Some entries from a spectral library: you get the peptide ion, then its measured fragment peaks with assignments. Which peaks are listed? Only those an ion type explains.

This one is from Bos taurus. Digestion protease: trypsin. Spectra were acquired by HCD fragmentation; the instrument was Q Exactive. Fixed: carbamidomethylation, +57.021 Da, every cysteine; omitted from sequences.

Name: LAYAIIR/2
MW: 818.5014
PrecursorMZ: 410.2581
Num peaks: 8
157.1338 40 a2
175.1192 21 y1
185.1287 22 b2
288.2040 10 y2
401.2881 20 y3
472.3242 41 y4
635.3879 100 y5
706.4257 48 y6
Confidence: 99%

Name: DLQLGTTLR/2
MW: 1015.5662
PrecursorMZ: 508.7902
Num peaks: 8
175.1191 100 y1
201.1235 75 a2
229.1187 27 b2
357.1772 17 b3
385.7296 21 y7-18^2+
547.3210 68 y5
660.4057 65 y6
788.4704 27 y7
Confidence: 99%